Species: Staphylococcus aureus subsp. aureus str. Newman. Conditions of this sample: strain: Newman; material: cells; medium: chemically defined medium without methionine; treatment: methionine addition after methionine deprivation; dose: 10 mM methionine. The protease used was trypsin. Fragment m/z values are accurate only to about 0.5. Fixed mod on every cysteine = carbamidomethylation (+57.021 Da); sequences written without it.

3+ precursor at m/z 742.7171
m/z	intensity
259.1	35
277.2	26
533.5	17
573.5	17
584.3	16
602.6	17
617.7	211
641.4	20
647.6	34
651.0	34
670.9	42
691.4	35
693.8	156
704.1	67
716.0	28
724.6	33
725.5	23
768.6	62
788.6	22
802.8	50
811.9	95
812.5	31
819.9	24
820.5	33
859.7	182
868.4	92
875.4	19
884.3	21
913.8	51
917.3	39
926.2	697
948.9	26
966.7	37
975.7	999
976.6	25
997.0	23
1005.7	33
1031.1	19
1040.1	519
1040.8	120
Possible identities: {"VGPQDK(+8)PLHDVVIESIDVEE": "90%"}
Formula: C91[13C]6H156N22[15N]2O35 | Precursor mass error: -0.5 ppm | Share of listed intensity explained: 80% | Cleavages seen: 8 of 19 | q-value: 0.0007 | Observed mass: 2225.129 Da | Residues the ladder does not order: V1-V12
Assigned peaks:
277.2	y2 +EE
691.4	y6
820.5	y7 +E
647.6	b12(2+)
768.6	b14(2+) +IE
811.9	b15(2+) +S
868.4	b16(2+) +I
926.2	b17(2+) +D
617.7	b17(3+)
975.7	b18(2+) +V
1040.1	b19(2+) +E
693.8	b19(3+)
259.1	y2-H2O
859.7	b16-H2O(2+)
966.7	b18-H2O(2+)